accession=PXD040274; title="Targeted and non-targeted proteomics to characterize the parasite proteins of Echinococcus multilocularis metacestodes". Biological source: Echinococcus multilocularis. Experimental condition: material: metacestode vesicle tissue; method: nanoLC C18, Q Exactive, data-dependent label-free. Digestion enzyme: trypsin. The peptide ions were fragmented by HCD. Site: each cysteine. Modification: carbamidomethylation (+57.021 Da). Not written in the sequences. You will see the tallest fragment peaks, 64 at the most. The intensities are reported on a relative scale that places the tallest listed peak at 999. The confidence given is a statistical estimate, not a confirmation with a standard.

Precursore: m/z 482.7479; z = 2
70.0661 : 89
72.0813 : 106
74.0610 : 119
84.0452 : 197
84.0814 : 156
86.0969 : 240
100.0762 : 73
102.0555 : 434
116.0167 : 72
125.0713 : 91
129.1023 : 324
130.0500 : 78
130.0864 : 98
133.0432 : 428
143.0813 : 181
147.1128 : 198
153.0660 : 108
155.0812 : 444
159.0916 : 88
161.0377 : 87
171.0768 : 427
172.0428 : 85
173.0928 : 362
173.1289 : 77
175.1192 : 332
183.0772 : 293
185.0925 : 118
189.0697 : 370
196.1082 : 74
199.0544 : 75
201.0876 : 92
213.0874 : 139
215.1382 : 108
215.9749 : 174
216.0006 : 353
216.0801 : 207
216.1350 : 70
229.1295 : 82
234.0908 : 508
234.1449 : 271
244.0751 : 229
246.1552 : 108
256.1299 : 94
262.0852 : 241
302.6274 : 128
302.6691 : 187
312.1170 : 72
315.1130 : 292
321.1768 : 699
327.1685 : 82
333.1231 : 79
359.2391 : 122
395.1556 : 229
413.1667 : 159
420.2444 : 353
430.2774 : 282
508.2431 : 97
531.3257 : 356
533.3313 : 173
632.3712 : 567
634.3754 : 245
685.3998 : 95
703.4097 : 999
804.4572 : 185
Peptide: CTATTALAR
ID confidence: very strong, 99%
Modified residues: only the fixed ones; Molecular formula: C38H69N13O14S; Matched intensity: 38%; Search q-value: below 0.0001; Organism: Echinococcus multilocularis; Residues whose order the peaks leave open: none
Assignments: 703.4097 y7 | 632.3712 y6 | 234.0908 a2 | 133.0432 a1 | 531.3257 y5 | 175.1192 y1 | 315.1130 b3-H2O | 430.2774 y4 | 262.0852 b2 | 86.0969 imm(L/I) | 244.0751 b2-H2O | 804.4572 y8 | 359.2391 y3 | 74.0610 imm(T) | 246.1552 y2 | 685.3998 y7-H2O | 229.1295 y2-NH3 | 333.1231 b3